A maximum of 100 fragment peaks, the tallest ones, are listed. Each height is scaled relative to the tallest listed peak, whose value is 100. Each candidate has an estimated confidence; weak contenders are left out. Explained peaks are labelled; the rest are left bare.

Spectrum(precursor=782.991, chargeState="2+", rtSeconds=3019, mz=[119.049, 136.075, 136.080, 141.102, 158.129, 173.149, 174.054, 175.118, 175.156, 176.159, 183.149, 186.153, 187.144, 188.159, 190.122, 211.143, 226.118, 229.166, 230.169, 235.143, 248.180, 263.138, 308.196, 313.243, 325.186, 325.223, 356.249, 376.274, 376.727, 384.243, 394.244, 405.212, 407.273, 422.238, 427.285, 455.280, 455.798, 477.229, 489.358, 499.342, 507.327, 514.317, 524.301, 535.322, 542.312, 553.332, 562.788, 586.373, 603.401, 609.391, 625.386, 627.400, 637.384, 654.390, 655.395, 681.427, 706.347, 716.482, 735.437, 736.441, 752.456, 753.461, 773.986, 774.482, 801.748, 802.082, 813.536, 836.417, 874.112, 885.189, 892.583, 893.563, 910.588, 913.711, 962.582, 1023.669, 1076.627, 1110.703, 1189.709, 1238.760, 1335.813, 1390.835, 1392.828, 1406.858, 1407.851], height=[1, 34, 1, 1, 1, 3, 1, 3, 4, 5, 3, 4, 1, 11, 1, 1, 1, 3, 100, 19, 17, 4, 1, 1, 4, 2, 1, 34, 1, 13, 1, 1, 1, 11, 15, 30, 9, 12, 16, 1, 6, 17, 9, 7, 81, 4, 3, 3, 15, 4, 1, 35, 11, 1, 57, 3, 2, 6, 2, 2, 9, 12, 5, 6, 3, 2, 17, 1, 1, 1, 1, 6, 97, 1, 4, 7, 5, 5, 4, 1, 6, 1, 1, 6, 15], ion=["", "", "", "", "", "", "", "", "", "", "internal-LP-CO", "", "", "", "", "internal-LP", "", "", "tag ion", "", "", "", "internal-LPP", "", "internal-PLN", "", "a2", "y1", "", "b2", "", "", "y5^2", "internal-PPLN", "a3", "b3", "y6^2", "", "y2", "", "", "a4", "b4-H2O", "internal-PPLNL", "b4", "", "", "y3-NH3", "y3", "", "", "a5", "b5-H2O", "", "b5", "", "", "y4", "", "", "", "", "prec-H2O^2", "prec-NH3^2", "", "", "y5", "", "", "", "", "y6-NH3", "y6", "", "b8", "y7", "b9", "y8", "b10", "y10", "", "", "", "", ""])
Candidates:
1) [TMT6plex]-PGASLPPLNLK[TMT6plex] (prob. 99%)
Modified residues: a TMT 6/10/11-plex tag on the N-terminus and a TMT 6/10/11-plex tag on K11
Formula: C67[13C]8H127N15[15N]2O18
Calculated mass: 1563.9754 Da
Share of listed intensity explained: 74%
Backbone bonds with an ion: 10 of 10
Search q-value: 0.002
Neutral mass: 1563.967 Da

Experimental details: Organism: Mus musculus. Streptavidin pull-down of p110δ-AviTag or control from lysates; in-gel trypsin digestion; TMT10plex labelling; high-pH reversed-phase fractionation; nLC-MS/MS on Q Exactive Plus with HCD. Experimental condition: material: CD4+ T cell blasts; extract: streptavidin affinity purification; mixed: p110δ-AviTag vs control pull-down, unstimulated vs TCR-stimulated. enzyme=trypsin. The instrument was Q Exactive Plus, and the fragmentation method was HCD.